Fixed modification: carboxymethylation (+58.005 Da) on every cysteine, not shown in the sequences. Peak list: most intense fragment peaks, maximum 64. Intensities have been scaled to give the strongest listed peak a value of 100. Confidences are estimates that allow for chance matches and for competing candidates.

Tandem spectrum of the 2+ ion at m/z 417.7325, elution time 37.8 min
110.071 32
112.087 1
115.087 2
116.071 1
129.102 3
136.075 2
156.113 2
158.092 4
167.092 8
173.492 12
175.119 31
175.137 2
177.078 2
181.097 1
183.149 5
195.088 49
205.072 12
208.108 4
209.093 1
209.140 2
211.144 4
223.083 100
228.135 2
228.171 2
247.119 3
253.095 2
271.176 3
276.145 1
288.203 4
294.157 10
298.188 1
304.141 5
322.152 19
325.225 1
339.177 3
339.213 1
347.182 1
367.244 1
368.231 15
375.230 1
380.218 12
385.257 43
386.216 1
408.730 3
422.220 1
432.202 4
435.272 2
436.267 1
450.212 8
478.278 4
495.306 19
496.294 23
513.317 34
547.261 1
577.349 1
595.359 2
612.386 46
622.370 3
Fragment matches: 175.119 -> y1 +R, 288.203 -> y2 +I, 385.257 -> y3 +P, 513.317 -> y4 +Q, 612.386 -> y5 +V, 375.230 -> y6++ +H, 223.083 -> b2 +(+27.99)-GH, 322.152 -> b3 +V, 450.212 -> b4 +Q, 547.261 -> b5 +P, 158.092 -> y1-NH3, 271.176 -> y2-NH3, 367.244 -> y3-H2O, 368.231 -> y3-NH3, 495.306 -> y4-H2O, 496.294 -> y4-NH3, 595.359 -> y5-NH3, 205.072 -> b2-H2O, 304.141 -> b3-H2O, 432.202 -> b4-H2O, 195.088 -> a2, 294.157 -> a3, 408.730 -> parent-H2O++, 183.149 -> PI-CO internal, 211.144 -> PI internal, 228.135 -> VQ internal, 110.071 -> imm H, 112.087 -> imm R-NH3
Putative peptide: (+27.99)-GHVQPIR, probability 90%
Chemical formula: C36H59N13O10 | Theoretical neutral mass: 833.4508 Da | Cleavages seen: 6 of 6 | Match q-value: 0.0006 | Observed mass: 833.450 Da | Residues whose order the peaks leave open: none

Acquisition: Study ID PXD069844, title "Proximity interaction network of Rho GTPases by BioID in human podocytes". Sample organism: Homo sapiens. The sample: material: immortalized podocytes, streptavidin pulldown. Proteins were proteolysed with trypsin. The mass spectrometer used for acquisition was Orbitrap Fusion.